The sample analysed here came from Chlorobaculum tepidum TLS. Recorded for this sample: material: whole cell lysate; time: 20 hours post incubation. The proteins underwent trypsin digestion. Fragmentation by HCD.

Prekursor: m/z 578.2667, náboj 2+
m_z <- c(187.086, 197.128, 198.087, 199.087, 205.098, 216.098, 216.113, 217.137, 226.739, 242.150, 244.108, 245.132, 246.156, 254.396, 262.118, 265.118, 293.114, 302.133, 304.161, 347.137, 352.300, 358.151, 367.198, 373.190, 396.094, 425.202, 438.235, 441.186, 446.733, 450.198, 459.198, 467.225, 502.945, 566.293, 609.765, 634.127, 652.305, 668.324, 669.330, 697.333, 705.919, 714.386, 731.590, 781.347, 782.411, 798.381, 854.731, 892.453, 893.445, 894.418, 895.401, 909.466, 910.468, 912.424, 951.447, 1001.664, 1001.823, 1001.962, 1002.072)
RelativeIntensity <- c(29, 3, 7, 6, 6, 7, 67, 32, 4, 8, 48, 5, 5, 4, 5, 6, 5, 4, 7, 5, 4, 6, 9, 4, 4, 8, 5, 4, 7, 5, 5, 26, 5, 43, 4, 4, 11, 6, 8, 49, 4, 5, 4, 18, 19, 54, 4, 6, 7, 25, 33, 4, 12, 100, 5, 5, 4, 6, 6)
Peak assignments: 198.087: int NT-H2O, 216.098: int NT, 216.113: a2, 244.108: b2, 265.118: int YE-CO, 293.114: int YE, 304.161: y2, 347.137: int NTM, 358.151: b3, 441.186: b4-H2O, 450.198: y3-NH3, 459.198: b4, 467.225: y3, 566.293: y4, 697.333: y5, 781.347: y6-NH3, 798.381: y6, 894.418: y7-H2O, 895.401: y7-NH3, 912.424: y7
Ranking:
- GWNTMVYER - almost certain, 99%
PTMs: none
Calculated mass: 1154.5179 Da
Precursor error: +0.8 ppm
Share of listed intensity explained: 65%
Backbone bonds with an ion: 6 of 8
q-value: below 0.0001
Protein's organism: Chlorobaculum tepidum
Precursor neutral mass: 1154.519 Da